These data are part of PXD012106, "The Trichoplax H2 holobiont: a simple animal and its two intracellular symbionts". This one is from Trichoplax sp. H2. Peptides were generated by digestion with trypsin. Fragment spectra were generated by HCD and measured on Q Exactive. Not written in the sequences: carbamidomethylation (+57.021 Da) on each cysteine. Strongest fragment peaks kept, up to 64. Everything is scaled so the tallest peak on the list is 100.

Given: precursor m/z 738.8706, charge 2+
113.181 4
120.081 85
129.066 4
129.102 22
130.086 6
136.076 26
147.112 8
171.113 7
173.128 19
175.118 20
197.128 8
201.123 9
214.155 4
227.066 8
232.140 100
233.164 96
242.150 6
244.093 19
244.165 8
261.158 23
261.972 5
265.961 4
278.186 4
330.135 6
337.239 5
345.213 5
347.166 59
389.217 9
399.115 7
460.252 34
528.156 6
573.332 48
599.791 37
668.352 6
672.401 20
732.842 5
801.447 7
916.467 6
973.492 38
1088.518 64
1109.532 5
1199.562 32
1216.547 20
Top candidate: FLQDGDEVIIN(+0.98)GR
Probability: 99%
Mods: deamidation on N11
Molecular formula: C64H101N17O23
Theoretical neutral mass: 1475.7256 Da
Error: +0.7 ppm
Share of listed intensity explained: 74%
Protein match: Fumarylacetoacetase (TRIADDRAFT_49733, B3RHY9)
Residues: 380-392
Ions assigned:
175.118	y1+
232.140	y2+
347.166	y3+
460.252	y4+
573.332	y5+
672.401	y6+
801.447	y7+
916.467	y8+
973.492	y9+
1088.518	y10+
261.158	b2+
389.217	b3+
599.791	y11-H2O++
233.164	a2+
214.155	internal LQ-CO
242.150	internal LQ
244.093	internal QD
120.081	Imm-F